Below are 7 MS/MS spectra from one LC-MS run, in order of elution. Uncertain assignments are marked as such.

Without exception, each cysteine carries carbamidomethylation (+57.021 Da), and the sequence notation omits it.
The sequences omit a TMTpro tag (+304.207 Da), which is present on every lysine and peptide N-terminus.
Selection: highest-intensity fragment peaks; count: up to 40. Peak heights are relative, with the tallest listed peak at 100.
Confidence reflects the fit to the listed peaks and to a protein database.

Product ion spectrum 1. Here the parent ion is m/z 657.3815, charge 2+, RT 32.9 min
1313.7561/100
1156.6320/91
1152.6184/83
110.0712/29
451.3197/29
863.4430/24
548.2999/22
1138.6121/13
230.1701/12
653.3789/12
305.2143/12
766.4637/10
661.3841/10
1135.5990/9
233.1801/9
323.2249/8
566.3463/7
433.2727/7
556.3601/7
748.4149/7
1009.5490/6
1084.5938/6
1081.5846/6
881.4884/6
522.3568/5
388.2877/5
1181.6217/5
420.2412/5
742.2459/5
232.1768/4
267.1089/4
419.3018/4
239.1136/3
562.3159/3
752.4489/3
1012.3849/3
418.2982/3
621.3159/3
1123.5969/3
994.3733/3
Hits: unknown
Precursor neutral mass: 1312.748 Da

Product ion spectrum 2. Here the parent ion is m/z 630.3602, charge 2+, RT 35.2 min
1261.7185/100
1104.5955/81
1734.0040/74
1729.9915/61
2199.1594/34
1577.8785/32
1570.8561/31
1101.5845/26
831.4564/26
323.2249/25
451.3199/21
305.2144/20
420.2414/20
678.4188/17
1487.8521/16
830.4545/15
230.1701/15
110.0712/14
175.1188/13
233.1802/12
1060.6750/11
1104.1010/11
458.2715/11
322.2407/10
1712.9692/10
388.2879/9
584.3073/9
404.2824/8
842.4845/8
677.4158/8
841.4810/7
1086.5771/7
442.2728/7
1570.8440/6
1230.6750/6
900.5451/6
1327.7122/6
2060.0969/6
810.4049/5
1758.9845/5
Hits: not identified
Precursor neutral mass: 1258.706 Da

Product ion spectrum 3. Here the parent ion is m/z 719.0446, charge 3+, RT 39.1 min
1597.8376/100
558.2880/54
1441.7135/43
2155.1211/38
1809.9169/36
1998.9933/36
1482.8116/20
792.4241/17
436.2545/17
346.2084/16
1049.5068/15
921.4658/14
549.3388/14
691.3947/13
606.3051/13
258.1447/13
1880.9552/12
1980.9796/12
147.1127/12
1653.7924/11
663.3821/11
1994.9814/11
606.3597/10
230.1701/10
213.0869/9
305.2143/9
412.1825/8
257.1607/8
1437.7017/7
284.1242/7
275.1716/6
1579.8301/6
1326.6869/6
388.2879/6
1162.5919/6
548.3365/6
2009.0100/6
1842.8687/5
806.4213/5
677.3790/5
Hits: no peptide assigned
Precursor neutral mass: 2154.112 Da

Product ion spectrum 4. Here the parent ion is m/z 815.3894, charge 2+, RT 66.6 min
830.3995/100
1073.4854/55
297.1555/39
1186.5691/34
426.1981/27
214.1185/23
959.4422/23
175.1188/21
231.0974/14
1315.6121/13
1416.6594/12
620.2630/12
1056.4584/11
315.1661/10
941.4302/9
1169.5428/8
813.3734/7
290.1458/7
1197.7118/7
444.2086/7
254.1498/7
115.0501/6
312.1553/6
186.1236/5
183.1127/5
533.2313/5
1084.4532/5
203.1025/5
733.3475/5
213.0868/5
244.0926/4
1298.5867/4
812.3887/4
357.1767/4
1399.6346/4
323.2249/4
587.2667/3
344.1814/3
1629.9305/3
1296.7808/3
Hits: unknown
Precursor neutral mass: 1628.764 Da

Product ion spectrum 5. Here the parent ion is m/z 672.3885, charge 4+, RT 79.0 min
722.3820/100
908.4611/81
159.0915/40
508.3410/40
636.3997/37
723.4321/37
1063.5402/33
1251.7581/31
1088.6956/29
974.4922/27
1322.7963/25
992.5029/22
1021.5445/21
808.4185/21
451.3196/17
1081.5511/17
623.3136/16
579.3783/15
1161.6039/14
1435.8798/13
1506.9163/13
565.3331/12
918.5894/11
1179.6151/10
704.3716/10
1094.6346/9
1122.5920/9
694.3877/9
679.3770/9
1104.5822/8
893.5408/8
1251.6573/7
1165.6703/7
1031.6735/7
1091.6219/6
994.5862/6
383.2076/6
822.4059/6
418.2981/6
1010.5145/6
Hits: unknown
Precursor neutral mass: 2685.525 Da
Part of the spectrum fits: GCTVWLTGLSGAGK, 3+, precursor 672.38. Ions: 451.32 y1; 508.34 y2; 579.38 y3; 623.31 b3; 636.40 y4; 722.38 b4; 723.43 y5; 893.54 y7; 908.46 b5; 994.59 y8; 1021.54 b6; 1122.59 b7; 1179.62 b8

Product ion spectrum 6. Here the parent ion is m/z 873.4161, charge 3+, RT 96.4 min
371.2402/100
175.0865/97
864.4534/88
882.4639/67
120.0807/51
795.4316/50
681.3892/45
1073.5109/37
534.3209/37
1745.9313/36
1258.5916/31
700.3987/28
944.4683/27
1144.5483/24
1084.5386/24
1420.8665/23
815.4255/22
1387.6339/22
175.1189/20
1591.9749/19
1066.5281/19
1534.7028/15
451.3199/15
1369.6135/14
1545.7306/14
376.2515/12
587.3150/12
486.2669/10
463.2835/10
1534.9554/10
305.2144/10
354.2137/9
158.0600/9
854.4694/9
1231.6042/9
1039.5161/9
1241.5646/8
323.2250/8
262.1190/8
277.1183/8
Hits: unassigned
Precursor neutral mass: 2617.226 Da

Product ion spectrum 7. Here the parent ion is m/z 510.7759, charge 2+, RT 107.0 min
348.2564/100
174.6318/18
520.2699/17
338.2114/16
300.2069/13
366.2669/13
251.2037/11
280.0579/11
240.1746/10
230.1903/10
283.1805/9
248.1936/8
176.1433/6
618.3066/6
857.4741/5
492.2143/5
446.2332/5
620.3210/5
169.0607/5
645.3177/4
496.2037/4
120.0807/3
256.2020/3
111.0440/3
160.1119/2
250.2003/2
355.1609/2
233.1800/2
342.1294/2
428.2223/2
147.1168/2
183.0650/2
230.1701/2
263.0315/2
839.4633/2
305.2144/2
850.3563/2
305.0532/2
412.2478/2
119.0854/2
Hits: no confident match
Precursor neutral mass: 1019.537 Da

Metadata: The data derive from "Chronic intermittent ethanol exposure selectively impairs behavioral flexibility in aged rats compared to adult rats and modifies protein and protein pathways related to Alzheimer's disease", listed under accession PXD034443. The sample was obtained from Rattus norvegicus. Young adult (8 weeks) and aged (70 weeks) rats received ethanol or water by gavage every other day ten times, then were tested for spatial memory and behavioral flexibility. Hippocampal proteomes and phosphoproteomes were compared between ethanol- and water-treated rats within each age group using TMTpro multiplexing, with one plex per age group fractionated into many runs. The sample: material: hippocampus; time: aged (70 weeks old at start); tmt mix: ethanol gavage and water gavage rats; fraction: 19. Digestion of the proteins employed trypsin. The mass spectrometer was Q Exactive HF.